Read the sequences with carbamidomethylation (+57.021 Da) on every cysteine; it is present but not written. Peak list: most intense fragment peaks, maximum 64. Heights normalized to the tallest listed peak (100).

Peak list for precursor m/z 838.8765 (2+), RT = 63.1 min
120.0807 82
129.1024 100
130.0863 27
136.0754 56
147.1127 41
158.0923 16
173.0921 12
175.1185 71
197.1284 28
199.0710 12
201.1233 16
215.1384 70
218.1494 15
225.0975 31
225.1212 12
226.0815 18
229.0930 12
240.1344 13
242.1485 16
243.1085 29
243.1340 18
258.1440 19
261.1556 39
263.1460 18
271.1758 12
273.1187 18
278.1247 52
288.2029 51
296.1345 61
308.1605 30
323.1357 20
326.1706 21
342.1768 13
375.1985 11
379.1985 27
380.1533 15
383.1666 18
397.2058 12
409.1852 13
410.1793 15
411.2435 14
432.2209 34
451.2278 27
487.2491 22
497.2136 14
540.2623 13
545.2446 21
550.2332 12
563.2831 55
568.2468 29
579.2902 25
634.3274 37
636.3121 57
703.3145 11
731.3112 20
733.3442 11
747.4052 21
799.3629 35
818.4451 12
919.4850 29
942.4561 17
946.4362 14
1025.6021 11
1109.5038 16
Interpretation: SAHSNAYFYGFGNNK
Conf.: secure, 99%
Mods: none
Molecular formula: C76H101N21O23
Precursor error: +0.3 ppm
Bonds covered: 12 of 14
Source protein: CAAX prenyl protease (G4VC95)
Organism: Schistosoma mansoni
Precursor neutral mass: 1675.738 Da
Stretches of unproven order: S1-H3
Matched peaks: 120.0807 immonium F, 129.1024 y1-H2O, 130.0863 y1-NH3, 136.0754 immonium Y, 147.1127 y1, 261.1556 y2, 273.1187 int SNA, 278.1247 b3-H2O, 296.1345 b3, 375.1985 y3, 383.1666 b4, 410.1793 int AHSN, 432.2209 y4, 497.2136 b5, 550.2332 b6-H2O, 568.2468 b6, 579.2902 y5, 636.3121 y6, 703.3145 a7, 731.3112 b7, 799.3629 y7, 946.4362 y8, 1109.5038 y9

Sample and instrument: Sample organism: Schistosoma mansoni. Experimental condition: material: male posterior third (back end); time: adult, 45 days after mouse infection; sex: male. Proteolytic enzyme: trypsin.